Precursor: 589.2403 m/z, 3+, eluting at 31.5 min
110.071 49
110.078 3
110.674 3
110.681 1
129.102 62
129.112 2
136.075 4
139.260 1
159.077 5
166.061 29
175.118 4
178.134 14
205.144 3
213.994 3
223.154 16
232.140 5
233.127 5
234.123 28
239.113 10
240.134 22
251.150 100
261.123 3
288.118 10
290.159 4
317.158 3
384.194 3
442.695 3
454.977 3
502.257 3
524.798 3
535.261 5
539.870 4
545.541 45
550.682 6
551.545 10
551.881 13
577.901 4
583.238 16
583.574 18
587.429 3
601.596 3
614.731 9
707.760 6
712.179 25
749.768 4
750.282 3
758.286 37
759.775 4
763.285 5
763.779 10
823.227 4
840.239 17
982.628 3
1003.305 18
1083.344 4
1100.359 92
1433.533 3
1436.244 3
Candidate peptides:
* IHTGEKPYEC(+57.02)N(+0.98)EC(+57.02)Q [about even, 60%]
* IHTGEKPYEC(+57.02)NEC(+57.02)Q(+0.98) [less likely, 30%]
Same sequence; the site is what is uncertain.
From protein: Zinc finger protein 268 (ZNF268, Q14587)
Species: Homo sapiens
Assignments (first sequence): y(6) (840.239), y(7) (1003.305), y(8) (1100.359), y(9)(2+) (614.731), y(11)(2+) (707.760), y(12)(2+) (758.286), y(13)(3+) (551.545), b(2) (251.150), y(12)-NH3(2+) (749.768), a(2) (223.154), parent-H2O(3+) (583.238), internal TG (159.077), internal PY-CO (233.127), internal HT (239.113), internal PY (261.123), internal TGE (288.118), Imm-H (110.071), Imm-Y (136.075), y(13)(3+) iso1 (551.881), parent-H2O(3+) iso1 (583.574)

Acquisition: The sample comes from Homo sapiens. Precursors were fragmented using HCD.